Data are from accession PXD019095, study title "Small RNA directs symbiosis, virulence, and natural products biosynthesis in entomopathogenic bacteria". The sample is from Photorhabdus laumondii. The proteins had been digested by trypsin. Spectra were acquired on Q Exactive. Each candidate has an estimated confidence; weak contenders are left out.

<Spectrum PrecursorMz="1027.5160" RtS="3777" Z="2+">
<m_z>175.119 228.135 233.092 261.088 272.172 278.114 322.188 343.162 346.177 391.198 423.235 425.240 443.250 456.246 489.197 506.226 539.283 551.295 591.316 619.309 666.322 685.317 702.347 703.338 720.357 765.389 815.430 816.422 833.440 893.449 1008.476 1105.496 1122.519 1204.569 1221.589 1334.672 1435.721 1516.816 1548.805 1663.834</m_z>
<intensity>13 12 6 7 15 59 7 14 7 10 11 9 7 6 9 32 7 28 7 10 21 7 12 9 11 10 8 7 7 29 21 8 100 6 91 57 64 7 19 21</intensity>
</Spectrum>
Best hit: YNLDLTLVNDQVDQTFR
Probability: 0.99
PTMs: none; Elemental formula: C90H140N24O31; Monoisotopic mass: 2053.0116 Da; Precursor mass error: +2.8 ppm; Source protein: Phosphoglucomutase (GPY51_02885, A0A6L9JIB7); Protein positions: 251-267; Taxon: Photorhabdus laumondii; Order not shown by the fragments: Y1-N2
Ions assigned: 175.119 [y1] | 228.135 [internal NL] | 261.088 [b2-NH3] | 278.114 [b2] | 322.188 [y2] | 343.162 [internal NLD] | 391.198 [b3] | 423.235 [y3] | 443.250 [internal LDLT] | 456.246 [internal NLDL] | 489.197 [b4-NH3] | 506.226 [b4] | 551.295 [y4] | 591.316 [a5] | 619.309 [b5] | 666.322 [y5] | 702.347 [b6-H2O] | 703.338 [b6-H2O isotope] | 720.357 [b6] | 765.389 [y6] | 815.430 [b7-H2O] | 816.422 [b7-NH3] | 833.440 [b7] | 893.449 [y7] | 1008.476 [y8] | 1105.496 [y9-NH3] | 1122.519 [y9] | 1204.569 [y10-NH3] | 1221.589 [y10] | 1334.672 [y11] | 1435.721 [y12] | 1548.805 [y13] | 1663.834 [y14]